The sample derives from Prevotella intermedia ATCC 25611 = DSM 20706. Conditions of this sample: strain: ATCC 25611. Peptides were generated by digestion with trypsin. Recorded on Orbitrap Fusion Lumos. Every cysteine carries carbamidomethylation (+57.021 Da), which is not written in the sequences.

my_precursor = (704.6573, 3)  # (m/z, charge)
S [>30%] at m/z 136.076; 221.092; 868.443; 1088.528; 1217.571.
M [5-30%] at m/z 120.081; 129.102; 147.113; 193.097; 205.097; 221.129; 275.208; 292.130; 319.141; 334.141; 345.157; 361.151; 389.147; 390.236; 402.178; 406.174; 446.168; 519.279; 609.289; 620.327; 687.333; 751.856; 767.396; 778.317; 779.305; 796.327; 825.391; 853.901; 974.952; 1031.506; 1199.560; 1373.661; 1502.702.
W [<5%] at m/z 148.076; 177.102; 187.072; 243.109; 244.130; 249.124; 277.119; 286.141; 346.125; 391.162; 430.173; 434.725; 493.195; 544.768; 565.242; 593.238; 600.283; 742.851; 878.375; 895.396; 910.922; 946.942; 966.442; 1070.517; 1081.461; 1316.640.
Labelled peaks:
136.076 immonium Y
1088.528 y9
221.092 b2
868.443 y7
1217.571 y10
767.396 y6
620.327 y5
275.208 y2
1373.661 y12
193.097 a2
120.081 immonium F
129.102 y1-H2O
1031.506 y8
1199.560 y10-H2O
390.236 y3
292.130 b3
519.279 y4
796.327 b8
779.305 b8-NH3
687.333 y12++
1502.702 y13
446.168 b5-NH3
853.901 y15++
974.952 y18++
751.856 y13++
319.141 int NGF
389.147 b4-NH3
147.113 y1
221.129 int TF-CO
778.317 b8-H2O
609.289 y10++
334.141 int GFE
205.097 int GF
406.174 b4
825.391 y14++
244.130 int DK
1316.640 y11
249.124 int TF
600.283 y10-H2O++
187.072 int EG
1081.461 b11
742.851 y13-H2O++
243.109 int GAN
910.922 y16++
593.238 b6-NH3
1070.517 y9-H2O
177.102 int GF-CO
277.119 int FE
346.125 int TED
434.725 y7++
286.141 int EGV
493.195 int FTED
544.768 y9++
878.375 b9-NH3
391.162 int GFEG
895.396 b9
966.442 y18-NH3++
ID: YGANGFEGVEGYTFTEDKK - 99%
Modifications: none | Molecular formula: C95H134N22O33 | Calculated monoisotopic mass: 2110.9484 Da | Precursor error: +0.8 ppm | Bond coverage: 18 of 18 | Organism: Prevotella intermedia | Precursor neutral mass: 2110.950 Da